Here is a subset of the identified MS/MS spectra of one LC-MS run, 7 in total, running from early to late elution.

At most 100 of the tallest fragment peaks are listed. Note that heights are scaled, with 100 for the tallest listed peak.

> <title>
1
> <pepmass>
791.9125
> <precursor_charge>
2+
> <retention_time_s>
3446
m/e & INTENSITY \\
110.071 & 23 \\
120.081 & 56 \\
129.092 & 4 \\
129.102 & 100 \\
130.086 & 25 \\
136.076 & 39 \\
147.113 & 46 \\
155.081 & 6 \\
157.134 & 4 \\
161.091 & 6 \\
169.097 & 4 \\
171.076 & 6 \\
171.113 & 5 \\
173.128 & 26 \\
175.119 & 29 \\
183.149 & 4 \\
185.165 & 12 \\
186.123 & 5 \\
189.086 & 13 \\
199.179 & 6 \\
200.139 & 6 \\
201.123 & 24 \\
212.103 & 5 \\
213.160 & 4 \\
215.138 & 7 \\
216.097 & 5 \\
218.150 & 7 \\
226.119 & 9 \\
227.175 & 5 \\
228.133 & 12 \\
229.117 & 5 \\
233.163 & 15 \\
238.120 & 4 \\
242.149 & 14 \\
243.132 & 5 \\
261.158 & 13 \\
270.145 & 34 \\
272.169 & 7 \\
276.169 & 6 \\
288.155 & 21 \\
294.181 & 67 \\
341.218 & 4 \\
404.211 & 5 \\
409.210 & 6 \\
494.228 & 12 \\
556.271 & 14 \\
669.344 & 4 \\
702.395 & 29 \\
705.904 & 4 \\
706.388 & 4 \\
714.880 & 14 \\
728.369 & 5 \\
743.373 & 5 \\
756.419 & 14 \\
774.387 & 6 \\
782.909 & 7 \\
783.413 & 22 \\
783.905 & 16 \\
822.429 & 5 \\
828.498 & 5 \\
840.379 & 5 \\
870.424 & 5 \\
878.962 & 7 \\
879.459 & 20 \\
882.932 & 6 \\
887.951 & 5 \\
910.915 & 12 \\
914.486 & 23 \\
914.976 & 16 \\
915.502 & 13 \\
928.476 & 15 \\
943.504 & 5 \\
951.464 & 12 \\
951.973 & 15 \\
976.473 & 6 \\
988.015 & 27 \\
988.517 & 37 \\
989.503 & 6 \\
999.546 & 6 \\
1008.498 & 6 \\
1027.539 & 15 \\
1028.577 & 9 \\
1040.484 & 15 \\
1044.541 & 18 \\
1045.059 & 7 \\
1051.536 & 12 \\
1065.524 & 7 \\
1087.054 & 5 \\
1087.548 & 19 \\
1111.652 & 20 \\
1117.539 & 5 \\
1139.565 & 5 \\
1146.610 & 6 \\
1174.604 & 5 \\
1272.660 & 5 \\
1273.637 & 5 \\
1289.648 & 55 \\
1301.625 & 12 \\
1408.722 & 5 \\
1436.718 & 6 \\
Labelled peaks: [(147.113, "y1"), (294.181, "y2"), (409.210, "y3"), (556.271, "y4"), (783.413, "y6"), (870.424, "y7"), (928.476, "b8"), (1027.539, "b9"), (1174.604, "b10"), (1289.648, "b11"), (1436.718, "b12"), (129.102, "y1-H2O"), (130.086, "y1-NH3"), (276.169, "y2-H2O"), (1408.722, "a12"), (782.909, "prec-H2O^2+"), (120.081, "immonium F")]
Peptide call: SRILENSQVFDFK
ID confidence: 98%

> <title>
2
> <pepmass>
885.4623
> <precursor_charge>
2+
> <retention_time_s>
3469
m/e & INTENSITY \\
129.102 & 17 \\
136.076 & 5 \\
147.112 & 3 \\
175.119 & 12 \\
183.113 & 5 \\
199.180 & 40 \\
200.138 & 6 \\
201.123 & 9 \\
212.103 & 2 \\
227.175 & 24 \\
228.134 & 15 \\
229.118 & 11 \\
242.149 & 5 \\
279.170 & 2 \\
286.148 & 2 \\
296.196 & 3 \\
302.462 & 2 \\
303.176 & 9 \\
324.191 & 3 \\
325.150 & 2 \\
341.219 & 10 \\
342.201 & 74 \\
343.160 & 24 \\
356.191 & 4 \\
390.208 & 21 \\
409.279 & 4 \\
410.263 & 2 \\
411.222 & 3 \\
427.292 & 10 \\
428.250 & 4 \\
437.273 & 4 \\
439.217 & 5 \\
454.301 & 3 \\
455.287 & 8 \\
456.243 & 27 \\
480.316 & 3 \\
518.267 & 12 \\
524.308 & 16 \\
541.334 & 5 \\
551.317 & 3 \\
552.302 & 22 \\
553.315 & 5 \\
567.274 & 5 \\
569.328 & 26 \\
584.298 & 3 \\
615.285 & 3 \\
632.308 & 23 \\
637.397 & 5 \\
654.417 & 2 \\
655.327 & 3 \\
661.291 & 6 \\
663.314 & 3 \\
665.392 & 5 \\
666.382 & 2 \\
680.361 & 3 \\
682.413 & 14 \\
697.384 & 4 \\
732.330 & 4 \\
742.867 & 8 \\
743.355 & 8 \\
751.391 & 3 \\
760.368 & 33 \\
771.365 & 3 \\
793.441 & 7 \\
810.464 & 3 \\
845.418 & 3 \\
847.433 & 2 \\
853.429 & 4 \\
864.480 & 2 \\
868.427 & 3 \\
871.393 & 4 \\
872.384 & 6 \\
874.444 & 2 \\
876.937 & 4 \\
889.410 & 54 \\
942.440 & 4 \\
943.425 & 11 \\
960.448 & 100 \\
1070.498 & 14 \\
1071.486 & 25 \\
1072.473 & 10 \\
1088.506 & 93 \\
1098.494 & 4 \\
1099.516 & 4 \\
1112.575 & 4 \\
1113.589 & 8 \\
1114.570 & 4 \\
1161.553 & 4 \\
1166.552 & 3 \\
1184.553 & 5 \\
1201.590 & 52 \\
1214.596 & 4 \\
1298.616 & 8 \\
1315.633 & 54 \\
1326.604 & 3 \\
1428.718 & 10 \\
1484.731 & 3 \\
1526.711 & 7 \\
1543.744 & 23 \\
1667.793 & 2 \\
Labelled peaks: [(175.119, "y1"), (303.176, "y2"), (390.208, "y3"), (518.267, "y4"), (632.308, "y5"), (760.368, "y6"), (889.410, "y7"), (960.448, "y8"), (1088.506, "y9"), (1201.590, "y10"), (1315.633, "y11"), (1428.718, "y12"), (1543.744, "y13"), (227.175, "b2"), (342.201, "b3"), (455.287, "b4"), (569.328, "b5"), (682.413, "b6"), (810.464, "b7"), (286.148, "y2-NH3"), (615.285, "y5-NH3"), (871.393, "y7-H2O"), (872.384, "y7-NH3"), (942.440, "y8-H2O"), (943.425, "y8-NH3"), (1070.498, "y9-H2O"), (1071.486, "y9-NH3"), (1184.553, "y10-NH3"), (1298.616, "y11-NH3"), (1526.711, "y13-NH3"), (324.191, "b3-H2O"), (437.273, "b4-H2O"), (551.317, "b5-H2O"), (552.302, "b5-NH3"), (793.441, "b7-NH3"), (864.480, "b8-NH3"), (199.180, "a2"), (427.292, "a4"), (541.334, "a5"), (654.417, "a6"), (876.937, "prec-NH3^2+"), (200.138, "internal LN-CO"), (201.123, "internal ID-CO"), (228.134, "internal LN"), (229.118, "internal ID"), (242.149, "internal LQ"), (341.219, "internal LNL"), (343.160, "internal DLN"), (356.191, "internal NLQ"), (456.243, "internal IDLN")]
Peptide call: LIDLNLQAEQNQSQR
ID confidence: 99%

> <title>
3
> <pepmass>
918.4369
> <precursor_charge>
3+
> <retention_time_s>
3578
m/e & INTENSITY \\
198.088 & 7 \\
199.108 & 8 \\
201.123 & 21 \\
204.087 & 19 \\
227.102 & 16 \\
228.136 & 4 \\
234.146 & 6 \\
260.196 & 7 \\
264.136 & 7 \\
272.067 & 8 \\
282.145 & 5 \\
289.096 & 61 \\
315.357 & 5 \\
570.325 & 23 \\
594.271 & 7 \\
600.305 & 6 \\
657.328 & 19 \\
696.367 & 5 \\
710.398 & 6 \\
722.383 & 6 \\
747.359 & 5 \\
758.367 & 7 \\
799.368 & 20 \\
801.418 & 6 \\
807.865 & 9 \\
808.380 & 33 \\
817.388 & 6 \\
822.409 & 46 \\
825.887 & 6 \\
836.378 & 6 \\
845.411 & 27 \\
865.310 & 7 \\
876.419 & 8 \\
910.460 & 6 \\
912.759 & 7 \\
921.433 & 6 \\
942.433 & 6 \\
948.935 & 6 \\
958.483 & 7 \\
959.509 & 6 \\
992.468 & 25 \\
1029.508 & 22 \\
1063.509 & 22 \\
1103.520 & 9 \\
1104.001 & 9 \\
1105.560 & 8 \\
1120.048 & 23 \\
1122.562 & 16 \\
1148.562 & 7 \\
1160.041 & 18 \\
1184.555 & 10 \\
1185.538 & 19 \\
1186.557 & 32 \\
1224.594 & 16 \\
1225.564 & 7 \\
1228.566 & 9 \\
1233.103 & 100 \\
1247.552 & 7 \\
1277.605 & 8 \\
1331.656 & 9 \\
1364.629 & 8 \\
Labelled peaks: [(260.196, "y2"), (570.325, "y4"), (1148.562, "y9"), (1277.605, "y10"), (1364.629, "y11"), (942.433, "y15^2+"), (1063.509, "y17^2+"), (1120.048, "y18^2+"), (1184.555, "y19^2+"), (1233.103, "y20^2+"), (289.096, "b2"), (1247.552, "b20^2+"), (1224.594, "y20-NH3^2+"), (272.067, "b2-NH3"), (912.759, "prec-NH3^3+")]
Peptide call: C[+57.0215]QPEINKENYLSEGSRYDYFIK
ID confidence: 90%

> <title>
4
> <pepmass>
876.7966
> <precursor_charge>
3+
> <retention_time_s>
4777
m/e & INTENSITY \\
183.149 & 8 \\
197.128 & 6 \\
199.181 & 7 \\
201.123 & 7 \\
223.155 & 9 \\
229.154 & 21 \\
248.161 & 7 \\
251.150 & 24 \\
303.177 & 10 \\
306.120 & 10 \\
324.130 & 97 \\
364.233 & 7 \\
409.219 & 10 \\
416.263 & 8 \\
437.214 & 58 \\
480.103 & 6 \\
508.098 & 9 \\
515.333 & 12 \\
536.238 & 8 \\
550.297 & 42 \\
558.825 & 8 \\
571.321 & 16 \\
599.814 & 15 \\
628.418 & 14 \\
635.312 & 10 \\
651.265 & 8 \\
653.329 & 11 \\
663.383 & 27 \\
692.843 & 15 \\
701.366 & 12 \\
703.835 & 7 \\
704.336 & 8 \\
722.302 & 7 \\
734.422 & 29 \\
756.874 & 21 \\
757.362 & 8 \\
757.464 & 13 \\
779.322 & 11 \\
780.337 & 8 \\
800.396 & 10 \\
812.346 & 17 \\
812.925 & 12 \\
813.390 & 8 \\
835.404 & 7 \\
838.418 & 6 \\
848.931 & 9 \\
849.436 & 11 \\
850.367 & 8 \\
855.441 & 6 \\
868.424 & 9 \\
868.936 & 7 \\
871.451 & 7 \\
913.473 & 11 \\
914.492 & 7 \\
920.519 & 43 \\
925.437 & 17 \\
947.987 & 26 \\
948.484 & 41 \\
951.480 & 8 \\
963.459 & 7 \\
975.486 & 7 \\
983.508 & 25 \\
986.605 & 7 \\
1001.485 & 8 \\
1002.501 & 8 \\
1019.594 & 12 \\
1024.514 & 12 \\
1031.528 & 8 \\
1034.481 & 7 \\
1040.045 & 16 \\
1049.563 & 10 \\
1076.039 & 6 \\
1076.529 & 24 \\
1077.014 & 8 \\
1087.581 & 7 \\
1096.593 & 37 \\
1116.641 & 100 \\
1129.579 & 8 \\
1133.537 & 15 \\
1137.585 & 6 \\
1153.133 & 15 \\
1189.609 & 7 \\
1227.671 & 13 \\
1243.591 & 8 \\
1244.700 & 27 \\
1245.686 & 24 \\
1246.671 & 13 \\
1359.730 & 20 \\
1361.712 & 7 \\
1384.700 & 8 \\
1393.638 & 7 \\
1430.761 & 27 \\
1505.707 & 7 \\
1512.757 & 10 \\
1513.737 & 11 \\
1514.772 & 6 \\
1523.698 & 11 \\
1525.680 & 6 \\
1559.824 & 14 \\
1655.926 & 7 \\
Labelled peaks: [(303.177, "y3"), (416.263, "y4"), (515.333, "y5"), (628.418, "y6"), (757.464, "y7"), (920.519, "y8"), (1019.594, "y9"), (1116.641, "y10"), (558.825, "y10^2+"), (1244.700, "y11"), (1359.730, "y12"), (1430.761, "y13"), (1559.824, "y14"), (848.931, "y15^2+"), (947.987, "y17^2+"), (983.508, "y18^2+"), (1040.045, "y19^2+"), (1096.593, "y20^2+"), (1153.133, "y21^2+"), (324.130, "b3"), (437.214, "b4"), (550.297, "b5"), (663.383, "b6"), (734.422, "b7"), (599.814, "b11^2+"), (1384.700, "b13"), (692.843, "b13^2+"), (1512.757, "b14"), (756.874, "b14^2+"), (1227.671, "y11-NH3"), (1031.528, "y19-NH3^2+"), (1087.581, "y20-H2O^2+"), (306.120, "b3-H2O"), (409.219, "a4"), (197.128, "internal PV"), (223.155, "internal HI-CO"), (251.150, "internal HI"), (364.233, "internal HIL"), (849.436, "y15^2+ 13C"), (948.484, "y17^2+ 13C")]
Peptide call: DAHILLAPTHEADQPVYEIVLGAR
ID confidence: 99%

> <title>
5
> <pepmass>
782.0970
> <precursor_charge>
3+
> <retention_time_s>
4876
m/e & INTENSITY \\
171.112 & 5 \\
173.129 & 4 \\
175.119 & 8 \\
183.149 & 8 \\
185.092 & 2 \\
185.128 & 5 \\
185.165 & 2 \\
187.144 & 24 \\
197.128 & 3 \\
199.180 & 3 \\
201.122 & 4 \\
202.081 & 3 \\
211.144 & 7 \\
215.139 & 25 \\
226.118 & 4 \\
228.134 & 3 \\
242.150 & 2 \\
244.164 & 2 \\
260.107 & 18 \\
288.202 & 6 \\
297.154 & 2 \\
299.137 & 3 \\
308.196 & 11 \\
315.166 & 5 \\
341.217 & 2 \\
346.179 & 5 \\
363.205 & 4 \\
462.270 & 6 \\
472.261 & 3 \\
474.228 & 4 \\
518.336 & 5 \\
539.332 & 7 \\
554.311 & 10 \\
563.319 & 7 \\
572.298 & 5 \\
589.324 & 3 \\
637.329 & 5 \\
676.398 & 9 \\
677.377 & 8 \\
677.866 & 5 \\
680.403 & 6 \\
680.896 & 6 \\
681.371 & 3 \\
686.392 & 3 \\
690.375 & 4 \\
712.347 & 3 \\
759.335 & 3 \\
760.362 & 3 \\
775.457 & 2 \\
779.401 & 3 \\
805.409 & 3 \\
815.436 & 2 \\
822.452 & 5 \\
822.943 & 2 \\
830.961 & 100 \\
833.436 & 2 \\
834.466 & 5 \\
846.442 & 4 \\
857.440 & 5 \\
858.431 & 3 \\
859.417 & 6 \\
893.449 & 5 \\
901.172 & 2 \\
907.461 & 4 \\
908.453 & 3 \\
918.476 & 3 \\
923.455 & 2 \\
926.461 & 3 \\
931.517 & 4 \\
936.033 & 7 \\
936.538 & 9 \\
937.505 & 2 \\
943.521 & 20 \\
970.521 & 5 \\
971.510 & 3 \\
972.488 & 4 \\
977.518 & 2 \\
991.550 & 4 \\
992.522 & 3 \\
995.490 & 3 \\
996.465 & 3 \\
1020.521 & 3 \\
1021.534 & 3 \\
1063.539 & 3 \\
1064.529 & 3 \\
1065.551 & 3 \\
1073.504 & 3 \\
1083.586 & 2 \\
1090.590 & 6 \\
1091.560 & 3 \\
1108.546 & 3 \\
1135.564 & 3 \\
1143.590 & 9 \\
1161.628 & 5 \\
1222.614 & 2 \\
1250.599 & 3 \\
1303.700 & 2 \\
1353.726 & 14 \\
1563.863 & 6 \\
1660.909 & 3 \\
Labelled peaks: [(175.119, "y1"), (918.476, "y8"), (1143.590, "y10"), (572.298, "y10^2+"), (1353.726, "y12"), (1660.909, "y15"), (830.961, "y15^2+"), (936.033, "y17^2+"), (215.139, "b2"), (346.179, "b3"), (1563.863, "b14"), (822.452, "y15-NH3^2+"), (197.128, "b2-H2O"), (187.144, "a2"), (308.196, "internal PLP"), (518.336, "internal PLPPL"), (936.538, "y17^2+ 13C")]
Peptide call: TIMQPLPPLPLPQHFITSGTR
ID confidence: 90%
Likely co-fragmented peptide: NSLPAYNANQLAFPGVTVSDIR (3+, m/z 783.07): b2 202.081, y2 288.202, b3 315.166, y6 690.375, b7 760.362, y9 943.521, b10 1073.504, y10 1090.590, y11 1161.628

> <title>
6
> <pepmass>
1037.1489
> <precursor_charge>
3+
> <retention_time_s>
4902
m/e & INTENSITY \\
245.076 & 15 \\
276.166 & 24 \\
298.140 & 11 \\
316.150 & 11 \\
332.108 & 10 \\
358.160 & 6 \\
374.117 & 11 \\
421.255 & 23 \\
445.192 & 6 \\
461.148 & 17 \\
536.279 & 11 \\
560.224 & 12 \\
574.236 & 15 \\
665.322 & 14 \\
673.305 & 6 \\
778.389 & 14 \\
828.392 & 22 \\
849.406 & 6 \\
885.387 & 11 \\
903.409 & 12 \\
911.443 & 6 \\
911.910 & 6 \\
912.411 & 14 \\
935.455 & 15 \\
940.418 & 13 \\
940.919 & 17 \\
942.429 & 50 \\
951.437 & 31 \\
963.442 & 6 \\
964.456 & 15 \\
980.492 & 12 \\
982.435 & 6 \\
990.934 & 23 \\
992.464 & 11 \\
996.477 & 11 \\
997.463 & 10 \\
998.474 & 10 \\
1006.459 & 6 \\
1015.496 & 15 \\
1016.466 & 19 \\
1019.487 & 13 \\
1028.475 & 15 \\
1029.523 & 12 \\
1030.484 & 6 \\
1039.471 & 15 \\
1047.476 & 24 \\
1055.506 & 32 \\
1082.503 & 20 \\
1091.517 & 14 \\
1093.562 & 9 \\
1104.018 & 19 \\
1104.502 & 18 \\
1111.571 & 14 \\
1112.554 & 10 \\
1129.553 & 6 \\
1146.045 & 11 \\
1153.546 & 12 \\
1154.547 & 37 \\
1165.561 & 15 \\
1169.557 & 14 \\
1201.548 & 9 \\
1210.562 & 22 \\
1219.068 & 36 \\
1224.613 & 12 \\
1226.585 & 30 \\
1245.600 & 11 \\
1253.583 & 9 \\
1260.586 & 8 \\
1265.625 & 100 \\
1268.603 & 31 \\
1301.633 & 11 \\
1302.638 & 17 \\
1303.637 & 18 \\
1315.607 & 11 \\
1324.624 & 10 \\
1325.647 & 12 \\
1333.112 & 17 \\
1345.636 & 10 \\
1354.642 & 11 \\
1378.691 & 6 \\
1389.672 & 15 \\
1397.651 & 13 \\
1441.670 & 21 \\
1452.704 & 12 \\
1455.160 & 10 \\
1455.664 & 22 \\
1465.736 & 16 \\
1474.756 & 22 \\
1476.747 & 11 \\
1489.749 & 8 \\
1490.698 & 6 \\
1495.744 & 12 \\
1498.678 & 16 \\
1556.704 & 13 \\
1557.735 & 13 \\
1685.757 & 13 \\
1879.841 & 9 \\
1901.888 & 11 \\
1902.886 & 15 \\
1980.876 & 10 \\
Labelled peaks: [(421.255, "y3"), (536.279, "y4"), (665.322, "y5"), (828.392, "y6"), (942.429, "y7"), (1055.506, "y8"), (1169.557, "y9"), (1226.585, "y10"), (1354.642, "y11"), (1441.670, "y12"), (1556.704, "y13"), (1685.757, "y14"), (911.910, "y15^2+"), (1879.841, "y16"), (940.418, "y16^2+"), (1980.876, "y17"), (990.934, "y17^2+"), (1047.476, "y18^2+"), (1104.018, "y19^2+"), (1154.547, "y20^2+"), (1219.068, "y21^2+"), (1268.603, "y22^2+"), (1333.112, "y23^2+"), (1397.651, "y24^2+"), (1455.160, "y25^2+"), (1498.678, "y26^2+"), (316.150, "b3"), (445.192, "b4"), (574.236, "b5"), (673.305, "b6"), (903.409, "b8"), (1016.466, "b9"), (1129.553, "b10"), (982.435, "y17-NH3^2+"), (1146.045, "y20-NH3^2+"), (1210.562, "y21-NH3^2+"), (1324.624, "y23-NH3^2+"), (298.140, "b3-H2O"), (885.387, "b8-H2O"), (998.474, "b9-H2O"), (1111.571, "b10-H2O"), (245.076, "internal DE"), (332.108, "internal SDE"), (358.160, "internal EEV"), (374.117, "internal DEE"), (940.919, "y16^2+ 13C"), (1455.664, "y25^2+ 13C")]
Peptide call: LSDEEVETLLTGHEDSQGNINYEDFVR
ID confidence: 99%

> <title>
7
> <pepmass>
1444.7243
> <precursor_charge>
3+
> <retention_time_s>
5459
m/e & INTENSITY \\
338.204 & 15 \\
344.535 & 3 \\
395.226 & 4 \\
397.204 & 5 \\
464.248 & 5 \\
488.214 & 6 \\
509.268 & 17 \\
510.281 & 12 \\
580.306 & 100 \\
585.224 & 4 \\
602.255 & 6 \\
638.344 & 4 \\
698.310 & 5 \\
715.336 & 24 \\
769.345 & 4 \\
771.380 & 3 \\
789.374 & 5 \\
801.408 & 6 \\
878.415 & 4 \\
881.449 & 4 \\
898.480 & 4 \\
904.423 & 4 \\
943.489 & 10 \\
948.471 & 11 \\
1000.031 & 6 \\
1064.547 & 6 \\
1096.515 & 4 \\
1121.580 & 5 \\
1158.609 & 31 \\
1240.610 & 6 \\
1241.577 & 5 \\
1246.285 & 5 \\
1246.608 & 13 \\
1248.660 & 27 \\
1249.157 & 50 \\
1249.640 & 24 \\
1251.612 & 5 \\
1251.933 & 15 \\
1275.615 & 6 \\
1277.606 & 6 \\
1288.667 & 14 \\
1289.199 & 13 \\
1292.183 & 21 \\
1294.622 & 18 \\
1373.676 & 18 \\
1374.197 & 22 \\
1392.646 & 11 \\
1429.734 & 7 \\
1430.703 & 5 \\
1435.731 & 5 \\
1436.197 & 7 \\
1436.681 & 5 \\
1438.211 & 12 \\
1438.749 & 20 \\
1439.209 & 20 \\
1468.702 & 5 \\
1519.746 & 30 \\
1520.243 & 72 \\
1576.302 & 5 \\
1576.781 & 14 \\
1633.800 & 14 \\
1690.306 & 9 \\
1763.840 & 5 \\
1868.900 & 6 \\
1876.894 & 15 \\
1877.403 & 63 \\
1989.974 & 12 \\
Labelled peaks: [(397.204, "y3"), (510.281, "y4"), (638.344, "y5"), (801.408, "y6"), (948.471, "y7"), (1158.609, "y9"), (1429.734, "y11"), (943.489, "y16^2+"), (1000.031, "y17^2+"), (1064.547, "y18^2+"), (1248.660, "y22^2+"), (1292.183, "y23^2+"), (1373.676, "y24^2+"), (1438.211, "y25^2+"), (1519.746, "y26^2+"), (1576.302, "y27^2+"), (1690.306, "y29^2+"), (1763.840, "y30^2+"), (1876.894, "y32^2+"), (338.204, "b3"), (395.226, "b4"), (509.268, "b5"), (580.306, "b6"), (1294.622, "b12"), (789.374, "b8-NH3"), (1277.606, "b12-NH3"), (488.214, "internal PEFN"), (602.255, "internal PEFNN"), (715.336, "internal PEFNNI"), (1249.157, "y22^2+ 13C"), (1520.243, "y26^2+ 13C"), (1877.403, "y32^2+ 13C")]
Peptide call: [-17.0265]-QLLGNAPEFNNIYEYSPSALELGQTAVRDPIFYQLYSK
ID confidence: 90%

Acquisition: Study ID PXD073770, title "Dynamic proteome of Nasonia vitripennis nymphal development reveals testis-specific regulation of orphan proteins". Sample: Nasonia vitripennis. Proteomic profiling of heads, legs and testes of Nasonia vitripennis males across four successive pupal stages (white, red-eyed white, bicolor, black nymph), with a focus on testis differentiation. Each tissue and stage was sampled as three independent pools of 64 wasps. The protease here was trypsin. Acquisition was done on Q Exactive HF.